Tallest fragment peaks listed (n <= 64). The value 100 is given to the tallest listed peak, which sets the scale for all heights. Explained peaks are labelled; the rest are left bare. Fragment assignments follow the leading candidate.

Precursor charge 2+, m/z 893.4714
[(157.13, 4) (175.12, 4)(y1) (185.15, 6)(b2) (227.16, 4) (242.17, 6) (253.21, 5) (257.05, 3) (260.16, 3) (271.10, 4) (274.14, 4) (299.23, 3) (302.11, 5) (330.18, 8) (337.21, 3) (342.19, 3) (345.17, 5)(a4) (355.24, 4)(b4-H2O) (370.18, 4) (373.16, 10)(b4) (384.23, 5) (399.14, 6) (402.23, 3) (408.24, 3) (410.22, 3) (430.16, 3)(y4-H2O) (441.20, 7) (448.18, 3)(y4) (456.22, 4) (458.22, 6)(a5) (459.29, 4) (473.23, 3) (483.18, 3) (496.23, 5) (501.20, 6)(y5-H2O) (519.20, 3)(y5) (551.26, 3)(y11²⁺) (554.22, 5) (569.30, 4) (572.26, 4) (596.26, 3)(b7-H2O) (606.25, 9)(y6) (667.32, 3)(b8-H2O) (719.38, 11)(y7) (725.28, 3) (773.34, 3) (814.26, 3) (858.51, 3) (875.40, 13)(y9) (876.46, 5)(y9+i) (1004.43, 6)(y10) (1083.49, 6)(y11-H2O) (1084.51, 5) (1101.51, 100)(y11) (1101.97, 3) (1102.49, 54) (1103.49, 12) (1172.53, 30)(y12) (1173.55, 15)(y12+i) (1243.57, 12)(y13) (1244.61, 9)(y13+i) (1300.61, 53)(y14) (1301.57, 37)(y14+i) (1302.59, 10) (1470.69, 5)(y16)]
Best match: ALMGIGAAPEGVISAAAMR 99%
Modifications: none | Elemental formula: C76H132N22O23S2 | Precursor error: +0.3 ppm | Matched intensity: 63% | Protein's organism: Trichodesmium erythraeum | Neutral mass: 1784.928 Da | Cleavage: one end was not made by the enzyme

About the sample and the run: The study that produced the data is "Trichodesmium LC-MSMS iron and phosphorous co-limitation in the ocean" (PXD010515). The sample was obtained from Trichodesmium erythraeum IMS101. Sample conditions: strain: IMS101. The proteins underwent trypsin digestion. Spectrometer: Orbitrap Fusion. Fragment tolerance: 0.5 m/z.